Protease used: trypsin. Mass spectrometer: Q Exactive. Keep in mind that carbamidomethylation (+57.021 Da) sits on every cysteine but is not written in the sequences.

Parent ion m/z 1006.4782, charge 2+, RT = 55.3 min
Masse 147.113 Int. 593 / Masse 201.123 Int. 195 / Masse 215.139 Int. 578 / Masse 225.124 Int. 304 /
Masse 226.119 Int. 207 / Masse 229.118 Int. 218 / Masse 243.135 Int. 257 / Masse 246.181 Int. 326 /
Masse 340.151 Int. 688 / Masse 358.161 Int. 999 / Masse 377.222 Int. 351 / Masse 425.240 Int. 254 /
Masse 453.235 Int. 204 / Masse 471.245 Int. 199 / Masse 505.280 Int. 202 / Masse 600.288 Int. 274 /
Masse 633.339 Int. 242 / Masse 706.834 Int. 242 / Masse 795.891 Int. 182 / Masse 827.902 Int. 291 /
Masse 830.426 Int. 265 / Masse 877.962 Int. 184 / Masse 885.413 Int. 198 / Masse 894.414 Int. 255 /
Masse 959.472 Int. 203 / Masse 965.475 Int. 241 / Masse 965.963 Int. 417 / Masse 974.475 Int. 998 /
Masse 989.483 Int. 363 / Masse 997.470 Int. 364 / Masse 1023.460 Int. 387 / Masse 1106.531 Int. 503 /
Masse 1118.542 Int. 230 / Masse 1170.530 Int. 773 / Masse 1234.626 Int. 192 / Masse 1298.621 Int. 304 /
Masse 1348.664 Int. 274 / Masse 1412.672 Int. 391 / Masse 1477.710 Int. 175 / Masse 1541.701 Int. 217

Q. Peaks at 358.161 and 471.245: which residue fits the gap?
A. That is a gap of 113.084, so it matches leucine or isoleucine (L/I) (residue mass 113.084).

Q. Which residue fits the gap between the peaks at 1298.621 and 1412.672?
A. The spacing of 114.051 matches asparagine (N), whose residue mass is 114.043.

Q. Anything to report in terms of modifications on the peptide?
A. Yes, this peptide has oxidation on M11.

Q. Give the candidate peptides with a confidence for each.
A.
1. EIDLENKFENM[Oxidation]GAQMVK | 0.99

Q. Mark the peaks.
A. 147.113 = y1 | 201.123 = int(ID-CO) | 215.139 = a2 | 225.124 = b2-H2O | 229.118 = int(ID) | 243.135 = b2 | 246.181 = y2 | 340.151 = b3-H2O | 358.161 = b3 | 377.222 = y3 | 453.235 = b4-H2O | 471.245 = b4 | 505.280 = y4 | 600.288 = b5 | 633.339 = y6 | 706.834 = y12++ | 827.902 = y14++ | 885.413 = y15++ | 894.414 = y8 | 974.475 = p-CH4SO++ | 997.470 = p-H2O++ | 1023.460 = y9 | 1106.531 = y10-CH4SO | 1118.542 = b9 | 1170.530 = y10 | 1234.626 = y11-CH4SO | 1298.621 = y11 | 1348.664 = y12-CH4SO | 1412.672 = y12 | 1477.710 = y13-CH4SO | 1541.701 = y13

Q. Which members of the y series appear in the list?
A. y1, y2, y3, y4, y6, y8, y9, y10, y11, y12, y13, y14 and y15.